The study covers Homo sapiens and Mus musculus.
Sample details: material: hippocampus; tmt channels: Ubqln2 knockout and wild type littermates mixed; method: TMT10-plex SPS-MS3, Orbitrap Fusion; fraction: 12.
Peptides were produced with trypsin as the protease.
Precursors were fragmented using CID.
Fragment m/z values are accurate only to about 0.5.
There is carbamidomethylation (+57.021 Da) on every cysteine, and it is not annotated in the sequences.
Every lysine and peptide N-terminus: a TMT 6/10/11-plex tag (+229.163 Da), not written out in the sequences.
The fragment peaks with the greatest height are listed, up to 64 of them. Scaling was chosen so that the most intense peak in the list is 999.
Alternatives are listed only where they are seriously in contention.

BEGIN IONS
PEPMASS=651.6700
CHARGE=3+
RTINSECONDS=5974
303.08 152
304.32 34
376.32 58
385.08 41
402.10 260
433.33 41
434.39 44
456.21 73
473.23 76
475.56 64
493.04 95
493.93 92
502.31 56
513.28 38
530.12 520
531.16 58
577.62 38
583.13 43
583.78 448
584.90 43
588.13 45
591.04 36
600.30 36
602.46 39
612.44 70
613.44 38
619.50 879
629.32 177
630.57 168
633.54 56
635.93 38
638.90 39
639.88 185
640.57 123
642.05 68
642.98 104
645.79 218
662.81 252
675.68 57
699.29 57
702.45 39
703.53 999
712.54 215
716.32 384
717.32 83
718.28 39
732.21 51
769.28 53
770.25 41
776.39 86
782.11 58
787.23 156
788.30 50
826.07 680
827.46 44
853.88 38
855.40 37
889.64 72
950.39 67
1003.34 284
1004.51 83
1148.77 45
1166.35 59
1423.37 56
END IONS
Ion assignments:
303.08	y2 +QR
402.10	y3 +V
530.12	y4 +Q
629.32	y5 +V
716.32	y6 +S
950.39	y8 +YA
475.56	y8²⁺
456.21	b2 +PE
1003.34	b7
502.31	b7²⁺
619.50	b9²⁺ +YA
662.81	b10²⁺ +S
1423.37	b11 +V
712.54	b11²⁺
776.39	b12²⁺ +Q
826.07	b13²⁺ +V
699.29	y6-NH3
493.04	b7-H2O²⁺
703.53	b11-H2O²⁺
583.78	y10²⁺ or b8²⁺
787.23	y7 or b5
645.79	precursor-H2O³⁺
531.16	y4 isotope
717.32	y6 isotope
1004.51	b7 isotope
Candidate: PEPSFSEYASVQVQR
Match confidence: near certain
Formula: C84[13C]4H134N21[15N]O28; Error: +2.0 ppm; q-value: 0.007; Observed mass: 1951.988 Da